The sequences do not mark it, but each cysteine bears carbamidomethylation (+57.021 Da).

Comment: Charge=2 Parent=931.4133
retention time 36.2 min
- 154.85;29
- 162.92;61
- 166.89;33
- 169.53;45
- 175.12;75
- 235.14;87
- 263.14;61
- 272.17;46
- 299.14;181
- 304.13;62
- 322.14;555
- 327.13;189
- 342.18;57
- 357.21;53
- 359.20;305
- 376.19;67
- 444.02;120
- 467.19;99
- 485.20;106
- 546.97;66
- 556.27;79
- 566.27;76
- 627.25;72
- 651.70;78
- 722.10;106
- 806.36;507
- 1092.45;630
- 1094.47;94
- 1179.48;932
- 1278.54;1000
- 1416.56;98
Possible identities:
* SAYYVVSGNDSSSGEPSR (confidence 90%)
Calculated mass: 1860.8126 Da; Mass error: -0.3 ppm; Cleavages seen: 8 of 17; Stretches of unproven order: S1-Y3, G8-D10, S11-E15, P16-S17
Annotated peaks: 175.12 y1 | 359.20 y3 | 806.36 y8 | 1092.45 y11 | 1179.48 y12 | 1278.54 y13 | 322.14 b3 | 485.20 b4 | 342.18 y3-NH3 | 304.13 b3-H2O | 467.19 b4-H2O | 235.14 int(YV-CO) | 263.14 int(YV) | 299.14 int(YY-CO) | 327.13 int(YY)

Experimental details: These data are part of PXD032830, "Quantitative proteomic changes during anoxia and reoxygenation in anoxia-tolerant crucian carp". The sample: organism: Carassius carassius. Digestion protease: trypsin. Run on Q Exactive.